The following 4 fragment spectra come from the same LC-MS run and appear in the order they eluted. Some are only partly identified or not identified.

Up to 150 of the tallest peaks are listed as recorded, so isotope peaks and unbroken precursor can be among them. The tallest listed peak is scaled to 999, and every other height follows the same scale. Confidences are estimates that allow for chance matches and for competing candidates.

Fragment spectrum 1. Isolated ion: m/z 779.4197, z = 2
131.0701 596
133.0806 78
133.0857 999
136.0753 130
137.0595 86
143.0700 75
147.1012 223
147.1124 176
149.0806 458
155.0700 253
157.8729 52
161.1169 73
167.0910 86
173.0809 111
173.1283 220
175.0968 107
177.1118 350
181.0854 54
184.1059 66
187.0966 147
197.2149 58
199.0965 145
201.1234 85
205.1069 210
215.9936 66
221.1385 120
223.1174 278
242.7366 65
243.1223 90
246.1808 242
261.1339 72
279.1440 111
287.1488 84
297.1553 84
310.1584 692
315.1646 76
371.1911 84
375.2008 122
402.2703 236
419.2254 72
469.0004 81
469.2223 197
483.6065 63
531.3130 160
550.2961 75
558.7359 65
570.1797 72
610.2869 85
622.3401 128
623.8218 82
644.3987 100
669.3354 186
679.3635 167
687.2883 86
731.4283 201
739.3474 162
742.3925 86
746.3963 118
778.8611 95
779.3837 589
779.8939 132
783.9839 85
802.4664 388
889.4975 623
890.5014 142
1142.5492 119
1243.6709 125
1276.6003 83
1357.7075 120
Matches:
1. SLNK[Biotin]SASIEGVVK (confidence 90%)
Monoisotopic mass: 1556.8232 Da; Matched intensity: 30%; Backbone bonds with an ion: 10 of 12; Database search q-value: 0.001; From protein: Ribosomal L1 domain-containing protein CG13096 (CG13096, Q9VLK2)
Peaks accounted for: y9 at 889.50; y8 at 802.47; y2 at 246.18; y4 at 402.27; a2 at 173.13; y7 at 731.43; b4 at 669.34; y1 at 147.11; y11²⁺ at 679.36; b5-NH3 at 739.35; y5 at 531.31; y9+i at 890.50; y10²⁺ at 622.34; y10 at 1243.67; y11 at 1357.71; y6 at 644.40; b2 at 201.12; b3-H2O at 297.16; b3 at 315.16

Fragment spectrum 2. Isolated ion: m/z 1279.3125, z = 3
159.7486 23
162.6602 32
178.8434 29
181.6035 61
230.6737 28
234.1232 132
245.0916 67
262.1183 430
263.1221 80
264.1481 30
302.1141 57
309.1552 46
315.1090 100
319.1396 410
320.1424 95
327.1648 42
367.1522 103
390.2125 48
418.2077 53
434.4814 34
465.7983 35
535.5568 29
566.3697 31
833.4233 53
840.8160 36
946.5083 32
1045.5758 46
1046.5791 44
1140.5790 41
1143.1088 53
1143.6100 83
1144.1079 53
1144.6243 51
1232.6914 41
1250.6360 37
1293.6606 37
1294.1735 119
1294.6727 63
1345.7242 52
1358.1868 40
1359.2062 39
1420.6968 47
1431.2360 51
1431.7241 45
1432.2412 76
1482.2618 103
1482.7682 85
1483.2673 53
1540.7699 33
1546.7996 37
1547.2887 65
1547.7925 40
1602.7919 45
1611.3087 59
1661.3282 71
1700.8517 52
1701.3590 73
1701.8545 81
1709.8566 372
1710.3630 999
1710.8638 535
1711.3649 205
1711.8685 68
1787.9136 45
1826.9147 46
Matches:
1. NFGVPTQETFQSVDLWERQN[Deamidated]LNSVVIC[Carbamidomethyl]LQSLGR (confidence 35%)
2. NFGVPTQETFQSVDLWERQ[Deamidated]NLNSVVIC[Carbamidomethyl]LQSLGR (confidence 35%)
3. NFGVPTQETFQ[Deamidated]SVDLWERQNLNSVVIC[Carbamidomethyl]LQSLGR (confidence 10%)
Too few site-determining ions to place the modification firmly.
Peaks accounted for (best match): y29²⁺+i at 1710.36; y29²⁺+2i at 1710.86; b2 at 262.12; b3 at 319.14; y29²⁺ at 1709.86; y29²⁺+3i at 1711.36; a2 at 234.12; y22²⁺ at 1294.17; y25²⁺ at 1482.26; b3+i at 320.14; y25²⁺+i at 1482.77; y19²⁺ at 1143.61; y29-H2O²⁺+2i at 1701.85; b2+i at 263.12; y29-H2O²⁺+i at 1701.36; y28²⁺ at 1661.33; b2-NH3 at 245.09; y26²⁺+i at 1547.29; y22²⁺+i at 1294.67; b3-NH3 at 302.11; y19²⁺+i at 1144.11; b4 at 418.21; y7 at 833.42; y25²⁺+2i at 1483.27; y29-H2O²⁺ at 1700.85; y12 at 1345.72; a4 at 390.21; internal PTQ-H2O at 309.16; y9 at 1045.58; y31²⁺ at 1787.91; y9+i at 1046.58; internal PTQ at 327.16; y26²⁺+2i at 1547.79; y23²⁺ at 1358.19; y21²⁺ at 1250.64; y26²⁺ at 1546.80; y8 at 946.51

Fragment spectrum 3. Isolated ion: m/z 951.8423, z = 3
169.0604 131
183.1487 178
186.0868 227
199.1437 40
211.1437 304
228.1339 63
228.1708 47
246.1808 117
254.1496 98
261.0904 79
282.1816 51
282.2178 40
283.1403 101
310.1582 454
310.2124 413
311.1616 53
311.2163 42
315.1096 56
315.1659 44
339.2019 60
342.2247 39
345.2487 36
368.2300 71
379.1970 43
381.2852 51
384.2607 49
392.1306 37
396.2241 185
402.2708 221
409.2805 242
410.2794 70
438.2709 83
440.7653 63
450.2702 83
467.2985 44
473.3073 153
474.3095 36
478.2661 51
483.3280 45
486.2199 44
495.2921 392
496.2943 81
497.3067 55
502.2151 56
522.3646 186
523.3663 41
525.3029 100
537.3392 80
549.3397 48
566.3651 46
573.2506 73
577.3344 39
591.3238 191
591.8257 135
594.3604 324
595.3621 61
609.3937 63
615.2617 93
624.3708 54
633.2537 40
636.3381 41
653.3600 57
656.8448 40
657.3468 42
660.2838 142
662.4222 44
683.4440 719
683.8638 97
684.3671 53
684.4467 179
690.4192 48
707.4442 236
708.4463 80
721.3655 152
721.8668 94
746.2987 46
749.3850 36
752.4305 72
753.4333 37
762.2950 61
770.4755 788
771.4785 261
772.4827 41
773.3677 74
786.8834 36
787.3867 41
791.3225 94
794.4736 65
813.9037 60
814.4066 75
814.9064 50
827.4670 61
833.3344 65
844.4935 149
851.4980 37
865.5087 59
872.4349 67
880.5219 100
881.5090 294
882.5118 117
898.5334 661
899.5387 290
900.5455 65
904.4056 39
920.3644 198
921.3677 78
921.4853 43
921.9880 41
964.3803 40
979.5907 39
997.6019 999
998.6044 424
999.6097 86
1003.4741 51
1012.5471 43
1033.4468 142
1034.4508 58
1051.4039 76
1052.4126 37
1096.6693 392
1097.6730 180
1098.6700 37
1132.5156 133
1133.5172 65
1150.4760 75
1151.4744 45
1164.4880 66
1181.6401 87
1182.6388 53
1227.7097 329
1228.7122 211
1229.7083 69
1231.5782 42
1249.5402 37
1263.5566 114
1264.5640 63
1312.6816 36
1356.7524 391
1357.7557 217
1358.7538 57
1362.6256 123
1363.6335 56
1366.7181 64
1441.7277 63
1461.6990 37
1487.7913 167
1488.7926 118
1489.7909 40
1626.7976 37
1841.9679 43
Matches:
1. GQPLVVLSAM[Oxidation]K[Biotin]MEMVVQSPLAGVVK (confidence 90%)
Monoisotopic mass: 2852.5036 Da; Matched intensity: 75%; Backbone bonds with an ion: 21 of 24; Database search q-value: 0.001
Peaks accounted for: y10 at 997.60; y8 at 770.48; y7 at 683.44; y9 at 898.53; y10+i at 998.60; internal PLV at 310.21; b5 at 495.29; y11 at 1096.67; y13 at 1356.75; y12 at 1227.71; b6 at 594.36; internal PL at 211.14; y9-NH3 at 881.51; y9+i at 899.54; y8+i at 771.48; internal PLVV at 409.28; b7 at 707.44; b2 at 186.09; y4 at 402.27; y13+i at 1357.76; y12+i at 1228.71; internal PLVVL at 522.36; b4 at 396.22; y11+i at 1097.67; y7+i at 684.45; internal PL-CO at 183.15; y14 at 1487.79; y5 at 473.31; internal SAM[Oxidation]K[Biotin] at 660.28; b2-NH3 at 169.06; y14+i at 1488.79; y2 at 246.18; y9-NH3+i at 882.51; b3 at 283.14; y9-H2O at 880.52; b11²⁺ at 683.86; internal K[Biotin]ME at 615.26; y10+2i at 999.61; internal QPLV at 438.27; b5+i at 496.29; internal PLAGVV at 537.34; b7+i at 708.45; internal ME at 261.09; b13²⁺+i at 814.41; internal AM[Oxidation]K[Biotin] at 573.25; a4 at 368.23; y12+2i at 1229.71; b8 at 794.47; y9+2i at 900.55; b11 at 1366.72; internal VQ at 228.13; y9-H2O²⁺ at 440.77; internal PLVVLS at 609.39; b6+i at 595.36; internal M[Oxidation]K[Biotin]ME at 762.30; b13²⁺ at 813.90; internal QPL at 339.20; b9 at 865.51; y13+2i at 1358.75; internal M[Oxidation]K[Biotin] at 502.22; b11²⁺+i at 684.37; b5-NH3 at 478.27; internal PLA at 282.18; b13²⁺+2i at 814.91; y4-H2O at 384.26; b7-NH3 at 690.42; y2-H2O at 228.17; internal K[Biotin]MEM at 746.30; a6 at 566.37; internal VQS at 315.17; a5 at 467.30; internal K[Biotin]M at 486.22; y15 at 1841.97; b4-NH3 at 379.20; y15²⁺ at 921.49; b10 at 1012.55; internal PLV+i at 311.22; internal PLVVL+i at 523.37; y8+2i at 772.48; y15²⁺+i at 921.99; internal M[Oxidation]K[Biotin]M at 633.25; internal VV at 199.14; y14+2i at 1489.79; y7²⁺ at 342.22; y10-H2O at 979.59; b6-NH3 at 577.33; y11+2i at 1098.67; b13 at 1626.80; internal MEM at 392.13; y5+i at 474.31; y3 at 345.25; b12²⁺ at 749.39

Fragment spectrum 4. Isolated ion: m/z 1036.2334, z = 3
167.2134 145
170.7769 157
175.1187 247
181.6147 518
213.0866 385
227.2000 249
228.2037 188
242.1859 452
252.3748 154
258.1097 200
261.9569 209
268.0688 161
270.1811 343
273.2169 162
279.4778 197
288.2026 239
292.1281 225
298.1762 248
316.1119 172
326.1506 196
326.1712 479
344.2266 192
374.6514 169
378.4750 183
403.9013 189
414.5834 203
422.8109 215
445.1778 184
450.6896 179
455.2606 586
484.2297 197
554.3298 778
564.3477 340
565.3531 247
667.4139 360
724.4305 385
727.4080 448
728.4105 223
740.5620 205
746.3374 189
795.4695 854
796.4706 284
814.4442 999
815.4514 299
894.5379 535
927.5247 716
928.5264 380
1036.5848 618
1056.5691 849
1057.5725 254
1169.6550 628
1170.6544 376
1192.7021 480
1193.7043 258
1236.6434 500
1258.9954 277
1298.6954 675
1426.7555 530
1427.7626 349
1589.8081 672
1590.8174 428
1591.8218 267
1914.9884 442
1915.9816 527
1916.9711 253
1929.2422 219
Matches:
1. [Carbamidomethyl]-LVGQVLGAVGQLPDIYQELEISYYLLR (confidence 75%)
Peaks accounted for: y6 at 814.44; b8 at 795.47; y8 at 1056.57; b5 at 554.33; y7 at 927.52; y10 at 1298.70; y12 at 1589.81; y9 at 1169.66; b4 at 455.26; b9 at 894.54; y11 at 1426.76; y15+i at 1915.98; b12 at 1192.70; internal LPD at 326.17; a2 at 242.19; y5 at 727.41; y15 at 1914.99; y12+i at 1590.82; internal PD at 213.09; b7 at 724.43; y7+i at 928.53; y9+i at 1170.65; b6 at 667.41; y11+i at 1427.76; b2 at 270.18; y4 at 564.35; y6+i at 815.45; b8+i at 796.47; y12+2i at 1591.82; b12+i at 1193.70; y8+i at 1057.57; y15+2i at 1916.97; y1 at 175.12; y4+i at 565.35; y2 at 288.20; internal YQ at 292.13; y5+i at 728.41; internal QE at 258.11; internal PDIYQE at 746.34

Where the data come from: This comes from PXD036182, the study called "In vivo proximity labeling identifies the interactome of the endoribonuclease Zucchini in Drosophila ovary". The sample was sourced from Drosophila melanogaster. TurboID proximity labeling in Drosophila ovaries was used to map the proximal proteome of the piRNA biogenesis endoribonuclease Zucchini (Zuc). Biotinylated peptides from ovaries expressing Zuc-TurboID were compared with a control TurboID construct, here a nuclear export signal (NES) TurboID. Ovaries lysed in SDS, acetone precipitated, urea denatured, reduced, alkylated, trypsin digested; biotinylated peptides enriched on streptavidin beads and eluted with acetonitrile/TFA; label-free LC-MS/MS on Orbitrap Eclipse. Conditions of this sample: material: ovary; extract: streptavidin-enriched biotinylated peptides. Protease for the digest: trypsin. Acquisition details: instrument Orbitrap Eclipse, fragmentation HCD.